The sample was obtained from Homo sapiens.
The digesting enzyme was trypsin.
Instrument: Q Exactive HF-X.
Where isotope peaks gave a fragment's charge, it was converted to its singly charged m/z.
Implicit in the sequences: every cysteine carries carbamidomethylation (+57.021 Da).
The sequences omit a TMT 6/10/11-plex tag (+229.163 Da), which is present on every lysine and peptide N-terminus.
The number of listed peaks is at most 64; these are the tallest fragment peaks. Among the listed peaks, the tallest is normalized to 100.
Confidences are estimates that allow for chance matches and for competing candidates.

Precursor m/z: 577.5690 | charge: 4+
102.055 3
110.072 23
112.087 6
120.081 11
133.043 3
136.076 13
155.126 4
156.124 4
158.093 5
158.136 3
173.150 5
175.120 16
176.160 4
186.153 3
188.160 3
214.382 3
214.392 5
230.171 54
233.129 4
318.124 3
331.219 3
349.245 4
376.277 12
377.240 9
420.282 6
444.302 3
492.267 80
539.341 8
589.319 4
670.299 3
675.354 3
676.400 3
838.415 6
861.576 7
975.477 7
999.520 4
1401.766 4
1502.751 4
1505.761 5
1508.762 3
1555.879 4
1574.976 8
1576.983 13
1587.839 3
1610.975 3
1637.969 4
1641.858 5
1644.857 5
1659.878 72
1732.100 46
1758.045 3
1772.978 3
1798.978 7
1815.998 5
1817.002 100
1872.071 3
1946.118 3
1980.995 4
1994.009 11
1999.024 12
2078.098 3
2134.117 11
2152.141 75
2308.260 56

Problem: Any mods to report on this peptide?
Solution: No.

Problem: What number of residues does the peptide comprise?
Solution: Peptide length = 13 residues.

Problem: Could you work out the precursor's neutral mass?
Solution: Computed: 2306.247 Da. Method: (m/z − 1.00728) × 4.

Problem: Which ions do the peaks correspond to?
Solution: 112.087 is imm(R-NH3); 120.081 is imm(F); 133.043 is imm(C(cam)); 136.076 is imm(Y); 158.093 is y1-NH3; 175.120 is y1; 230.171 is cleaved tag; 318.124 is y2-NH3; 349.245 is a1; 377.240 is b1; 492.267 is b2; 589.319 is b3; 670.299 is y5; 1555.879 is y9; 1637.969 is b8; 1798.978 is y11-NH3; 1815.998 is y11; 1872.071 is b10

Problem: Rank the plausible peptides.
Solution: {"FDPYGKNKFSTCR": "99%"}

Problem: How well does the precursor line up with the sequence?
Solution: With a calculated m/z of 577.5685, the error comes to +0.8 ppm.

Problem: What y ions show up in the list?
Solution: y1, y5, y9 and y11.

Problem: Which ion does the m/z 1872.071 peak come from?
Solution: Assignment for m/z 1872.071: b10, i.e. the first 10 residues (FDPYGKNKFS), charge 1+.

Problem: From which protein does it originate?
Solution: Cysteine-rich PDZ-binding protein (CRIPT, Q9P021), residues 47 to 59.